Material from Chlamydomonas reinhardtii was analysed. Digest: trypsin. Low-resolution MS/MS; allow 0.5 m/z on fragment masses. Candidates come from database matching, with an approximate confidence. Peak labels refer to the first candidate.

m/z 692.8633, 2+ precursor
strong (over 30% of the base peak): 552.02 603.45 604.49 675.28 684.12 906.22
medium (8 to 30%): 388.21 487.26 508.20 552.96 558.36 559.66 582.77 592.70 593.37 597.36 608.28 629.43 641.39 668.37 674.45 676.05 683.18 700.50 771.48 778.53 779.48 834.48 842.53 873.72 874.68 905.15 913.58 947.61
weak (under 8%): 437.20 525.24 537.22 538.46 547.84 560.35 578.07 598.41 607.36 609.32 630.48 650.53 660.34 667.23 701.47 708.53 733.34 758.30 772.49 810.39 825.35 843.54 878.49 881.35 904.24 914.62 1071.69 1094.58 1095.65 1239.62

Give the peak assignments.
388.21: y4, 487.26: y5, 525.24: b7-H2O, 558.36: y6, 597.36: b8-NH3, 629.43: y7, 630.48: y7 M+1, 668.37: b9-NH3, 684.12: p-H2O++, 700.50: y8, 701.47: y8 M+1, 771.48: y9, 772.49: y9 M+1, 810.39: b11-NH3, 842.53: y10, 843.54: y10 M+1, 913.58: y11, 914.62: y11 M+1, 1071.69: y13, 1239.62: y16-NH3

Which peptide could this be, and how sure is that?
QGGAGTAAAAAAVAAAR
Assignment confidence: 99%

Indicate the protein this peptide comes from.
Uncharacterized protein (CHLRE_02g076150v5, A0A2K3E074), residues 164 to 180.

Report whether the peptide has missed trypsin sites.
Missed cleavages: none.